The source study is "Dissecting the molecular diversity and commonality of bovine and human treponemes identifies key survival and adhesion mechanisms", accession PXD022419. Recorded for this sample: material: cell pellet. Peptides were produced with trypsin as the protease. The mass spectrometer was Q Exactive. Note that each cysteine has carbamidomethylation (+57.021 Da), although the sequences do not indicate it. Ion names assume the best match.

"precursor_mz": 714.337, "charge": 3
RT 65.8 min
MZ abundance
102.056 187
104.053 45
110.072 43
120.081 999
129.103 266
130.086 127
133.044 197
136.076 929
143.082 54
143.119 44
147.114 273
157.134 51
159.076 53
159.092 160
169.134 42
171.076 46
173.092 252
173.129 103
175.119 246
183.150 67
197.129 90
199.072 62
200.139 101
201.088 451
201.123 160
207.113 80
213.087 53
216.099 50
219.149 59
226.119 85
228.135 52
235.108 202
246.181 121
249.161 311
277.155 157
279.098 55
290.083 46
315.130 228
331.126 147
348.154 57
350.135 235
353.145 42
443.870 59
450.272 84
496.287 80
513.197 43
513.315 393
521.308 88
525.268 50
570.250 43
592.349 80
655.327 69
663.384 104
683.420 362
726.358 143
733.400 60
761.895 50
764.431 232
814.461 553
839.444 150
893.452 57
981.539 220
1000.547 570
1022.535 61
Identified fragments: 147.114 = y1 +K, 246.181 = y2 +V, 197.129 = y3^2+ +F, 450.272 = y4 +G, 521.308 = y5 +A, 592.349 = y6 +A, 663.384 = y7 +A, 764.431 = y8 +T, 277.155 = b2 +LY, 129.103 = y1-H2O, 130.086 = y1-NH3, 249.161 = a2, 350.135 = int. AYD, 513.197 = int. YAYD, 102.056 = Imm-E, 120.081 = Imm-F, 133.044 = Imm-C(cam), 136.076 = Imm-Y
Best match: LYAYDYAVCEETAAAGFVK - 0.99
Modified residues: only the fixed ones
Cleavages seen: 9 of 18
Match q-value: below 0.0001
Neutral mass: 2139.989 Da
Residues whose order the peaks leave open: L1-Y2, A3-E11